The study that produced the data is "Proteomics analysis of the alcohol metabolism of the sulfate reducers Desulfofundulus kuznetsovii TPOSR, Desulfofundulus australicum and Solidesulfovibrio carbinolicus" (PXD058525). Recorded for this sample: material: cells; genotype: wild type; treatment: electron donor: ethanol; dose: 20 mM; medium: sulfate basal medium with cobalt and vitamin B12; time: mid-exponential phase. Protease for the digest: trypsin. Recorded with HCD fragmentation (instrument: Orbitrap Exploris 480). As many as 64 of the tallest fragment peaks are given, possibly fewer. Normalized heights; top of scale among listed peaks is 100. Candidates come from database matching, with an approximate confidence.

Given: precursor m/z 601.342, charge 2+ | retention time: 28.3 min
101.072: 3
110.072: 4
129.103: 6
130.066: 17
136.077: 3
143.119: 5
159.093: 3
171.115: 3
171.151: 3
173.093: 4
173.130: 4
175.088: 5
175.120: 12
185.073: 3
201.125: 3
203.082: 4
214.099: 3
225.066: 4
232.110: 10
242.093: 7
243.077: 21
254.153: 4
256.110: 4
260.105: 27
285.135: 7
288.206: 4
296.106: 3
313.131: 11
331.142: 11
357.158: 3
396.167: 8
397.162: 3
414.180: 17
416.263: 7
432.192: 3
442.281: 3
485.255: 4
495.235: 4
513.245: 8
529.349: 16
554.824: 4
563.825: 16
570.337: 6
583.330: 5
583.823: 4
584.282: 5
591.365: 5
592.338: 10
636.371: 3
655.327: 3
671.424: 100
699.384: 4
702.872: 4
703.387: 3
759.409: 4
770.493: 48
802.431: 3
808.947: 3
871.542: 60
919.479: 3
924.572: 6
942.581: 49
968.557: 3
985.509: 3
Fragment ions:
mz,ion
175.12,y1 +R
288.21,y2 +L
416.26,y3 +Q
529.35,y4 +L
671.42,y6 +AA
770.49,y7 +V
871.54,y8 +T
942.58,y9 +A
260.11,b2 +GW(+15.99)
331.14,b3 +A
432.19,b4 +T
924.57,y9-H2O
563.83,y10-H2O++
242.09,b2-H2O
313.13,b3-H2O
414.18,b4-H2O
513.25,b5-H2O
584.28,b6-H2O
655.33,b7-H2O
232.11,a2
592.34,precursor-H2O++
143.12,int(VA-CO)
171.12,int(VA)
173.09,int(AT)
173.13,int(TV-CO)
201.13,int(TV)
101.07,imm. Q
159.09,imm. W
Interpretation: GW(+15.99)ATVAALQLR, medium, 75%
Neutral mass: 1200.669 Da